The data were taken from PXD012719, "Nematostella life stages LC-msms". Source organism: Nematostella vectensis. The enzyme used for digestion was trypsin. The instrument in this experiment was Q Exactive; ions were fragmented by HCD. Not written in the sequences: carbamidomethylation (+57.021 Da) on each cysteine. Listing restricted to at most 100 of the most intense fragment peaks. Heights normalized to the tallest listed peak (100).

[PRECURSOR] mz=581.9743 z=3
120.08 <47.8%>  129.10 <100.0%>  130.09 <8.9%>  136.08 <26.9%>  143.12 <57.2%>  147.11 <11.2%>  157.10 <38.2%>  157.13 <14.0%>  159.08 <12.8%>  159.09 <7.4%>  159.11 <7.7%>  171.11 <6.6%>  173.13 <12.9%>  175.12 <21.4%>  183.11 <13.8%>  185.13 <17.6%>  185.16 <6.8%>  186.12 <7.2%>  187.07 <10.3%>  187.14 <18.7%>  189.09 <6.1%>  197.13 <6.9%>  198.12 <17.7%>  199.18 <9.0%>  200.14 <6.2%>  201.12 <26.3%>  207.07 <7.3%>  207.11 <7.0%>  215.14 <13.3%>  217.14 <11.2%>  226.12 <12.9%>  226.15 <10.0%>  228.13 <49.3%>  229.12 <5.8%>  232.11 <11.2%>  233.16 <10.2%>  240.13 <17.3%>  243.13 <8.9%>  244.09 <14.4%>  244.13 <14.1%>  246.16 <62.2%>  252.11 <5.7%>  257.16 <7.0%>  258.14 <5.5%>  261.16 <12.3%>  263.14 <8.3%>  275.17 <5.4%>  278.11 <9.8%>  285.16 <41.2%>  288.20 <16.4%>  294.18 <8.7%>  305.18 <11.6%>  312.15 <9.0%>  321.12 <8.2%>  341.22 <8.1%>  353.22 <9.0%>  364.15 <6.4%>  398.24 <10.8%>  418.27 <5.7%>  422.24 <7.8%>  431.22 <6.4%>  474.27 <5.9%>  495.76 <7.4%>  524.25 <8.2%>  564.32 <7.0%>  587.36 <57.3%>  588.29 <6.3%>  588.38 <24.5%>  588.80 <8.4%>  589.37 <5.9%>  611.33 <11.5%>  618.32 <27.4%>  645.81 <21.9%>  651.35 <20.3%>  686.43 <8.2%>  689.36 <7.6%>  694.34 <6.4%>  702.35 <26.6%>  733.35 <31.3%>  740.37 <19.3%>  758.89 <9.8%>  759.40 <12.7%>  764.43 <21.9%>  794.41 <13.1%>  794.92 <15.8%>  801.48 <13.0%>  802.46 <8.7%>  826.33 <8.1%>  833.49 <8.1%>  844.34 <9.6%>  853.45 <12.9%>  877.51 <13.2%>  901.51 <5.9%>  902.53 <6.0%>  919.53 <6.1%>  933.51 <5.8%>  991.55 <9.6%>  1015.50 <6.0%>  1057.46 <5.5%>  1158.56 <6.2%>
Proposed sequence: [Carbamyl]-IALLDANHIEHIDAR
Conf.: 0.90
Modifications: carbamylation on the N-terminus
Share of listed intensity explained: 30%
Backbone bonds with an ion: 11 of 14
Protein match: Dynactin subunit 2 (NEMVEDRAFT_v1g242304, A7S251)
Residues: 265-279
Organism: Nematostella vectensis
Precursor neutral mass: 1742.901 Da
Order not shown by the fragments: D5-N7, I12-D13
What each peak is:
y1 175.12
y2 246.16
y4 474.27
y5 611.33
y6 740.37
y7 853.45
y8++ 495.76
y11++ 645.81
y12++ 702.35
y13++ 758.89
y14++ 794.41
b1 157.10
b2 228.13
b3 341.22
y10-NH3 1158.56
a1 129.10
a2 200.14
y13++ isotope 759.40
y14++ isotope 794.92